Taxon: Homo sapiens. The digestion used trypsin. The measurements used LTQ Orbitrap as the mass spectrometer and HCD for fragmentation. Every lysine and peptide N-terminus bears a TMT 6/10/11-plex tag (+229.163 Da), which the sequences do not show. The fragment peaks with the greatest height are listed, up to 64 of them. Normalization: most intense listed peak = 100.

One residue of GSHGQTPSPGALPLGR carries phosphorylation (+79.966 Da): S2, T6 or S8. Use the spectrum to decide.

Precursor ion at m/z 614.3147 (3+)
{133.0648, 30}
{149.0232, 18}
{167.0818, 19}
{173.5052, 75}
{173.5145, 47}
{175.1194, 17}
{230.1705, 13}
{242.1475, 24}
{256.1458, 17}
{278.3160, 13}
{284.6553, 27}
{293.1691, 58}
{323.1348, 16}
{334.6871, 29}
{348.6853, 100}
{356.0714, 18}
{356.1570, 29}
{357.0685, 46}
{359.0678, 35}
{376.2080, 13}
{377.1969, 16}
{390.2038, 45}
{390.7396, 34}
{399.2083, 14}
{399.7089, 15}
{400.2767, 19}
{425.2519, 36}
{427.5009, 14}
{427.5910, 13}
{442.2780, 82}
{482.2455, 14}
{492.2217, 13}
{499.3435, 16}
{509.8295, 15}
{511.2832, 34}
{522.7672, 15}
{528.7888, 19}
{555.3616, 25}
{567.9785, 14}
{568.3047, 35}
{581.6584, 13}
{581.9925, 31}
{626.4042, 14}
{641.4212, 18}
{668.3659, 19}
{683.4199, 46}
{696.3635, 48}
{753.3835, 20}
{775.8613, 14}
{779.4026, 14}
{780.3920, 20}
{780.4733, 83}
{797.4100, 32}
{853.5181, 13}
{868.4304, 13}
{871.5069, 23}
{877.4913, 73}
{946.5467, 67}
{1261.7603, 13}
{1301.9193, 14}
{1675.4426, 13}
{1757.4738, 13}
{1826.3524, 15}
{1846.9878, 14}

The modification is placed on S8, which gives GSHGQTPS(+79.97)PGALPLGR. When tested against b6 2+ at 399.2083, y10 2+ at 522.7672 and b6 at 797.4100, the placement at S8 holds and the placement at T6 does not. The fragment evidence, b5 2+ at 348.6853, b4 at 568.3047 and b5 at 696.3635, agrees with S8 but not with S2.

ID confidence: 0.99
Marked peaks:
b5 2+	348.69
y8	780.47
y4	442.28
y10-H3PO4	946.55
b5	696.36
y7	683.42
b6-H2O 2+	390.20
y4-NH3	425.25
b4	568.30
y8 2+	390.74
b3	511.28
b6	797.41
b4 2+	284.66
y5	555.36
b6-NH3	780.39
a5	668.37
y1	175.12
b3 2+	256.15
y10 2+	522.77
b6 2+	399.21
b8-H3PO4 2+	482.25
b6-H2O	779.40
y6	626.40
whole tag	230.17
precursor-H3PO4 3+	581.66